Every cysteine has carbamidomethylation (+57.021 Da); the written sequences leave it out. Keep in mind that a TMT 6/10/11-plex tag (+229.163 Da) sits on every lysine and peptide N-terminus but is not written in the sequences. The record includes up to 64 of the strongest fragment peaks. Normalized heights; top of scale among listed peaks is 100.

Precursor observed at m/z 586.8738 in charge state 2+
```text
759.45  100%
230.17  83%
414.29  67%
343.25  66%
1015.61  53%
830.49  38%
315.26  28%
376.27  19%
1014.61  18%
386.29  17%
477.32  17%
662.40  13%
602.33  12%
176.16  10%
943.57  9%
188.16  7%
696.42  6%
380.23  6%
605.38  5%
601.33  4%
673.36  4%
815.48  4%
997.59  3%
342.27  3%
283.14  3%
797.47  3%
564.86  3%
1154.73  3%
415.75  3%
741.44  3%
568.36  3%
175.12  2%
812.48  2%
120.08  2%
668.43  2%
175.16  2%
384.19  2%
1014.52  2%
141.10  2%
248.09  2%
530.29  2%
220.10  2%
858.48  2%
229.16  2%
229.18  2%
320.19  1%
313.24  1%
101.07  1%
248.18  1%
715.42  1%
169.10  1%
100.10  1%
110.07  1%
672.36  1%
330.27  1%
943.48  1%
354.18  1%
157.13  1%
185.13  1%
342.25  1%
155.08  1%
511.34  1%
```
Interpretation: IAPGQTK
Confidence in the match: 0.85
Next best: LAPGQTK - 0.15
Mass alone cannot separate the I and L versions.
Mods: only the fixed ones
Chemical formula: C47[13C]8H95N11[15N]2O14
Calculated monoisotopic mass: 1171.7331 Da
Cleavages seen: 6 of 6
Precursor neutral mass: 1171.733 Da
Order not fixed by the main ion series: none
Ions assigned, taking the likeliest candidate: 101.07 (Q immonium) | 141.10 (int(AP-CO)) | 155.08 (int(PG)) | 169.10 (int(AP)) | 230.17 (whole tag) | 283.14 (int(PGQ)) | 315.26 (a1+) | 343.25 (b1+) | 354.18 (int(APGQ)) | 376.27 (y1+) | 380.23 (y5++) | 384.19 (int(PGQT)) | 386.29 (a2+) | 414.29 (b2+) | 415.75 (y6++) | 477.32 (y2+) | 511.34 (b3+) | 568.36 (b4+) | 605.38 (y3+) | 662.40 (y4+) | 668.43 (a5+) | 696.42 (b5+) | 741.44 (y5-H2O+) | 759.45 (y5+) | 797.47 (b6+) | 812.48 (y6-H2O+) | 830.49 (y6+)

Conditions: The sample under study is from Nematostella vectensis. Conditions of this sample: material: decellularized mesoglea (extracellular matrix). The digest was prepared with trypsin. Mass spectrometer: Q Exactive.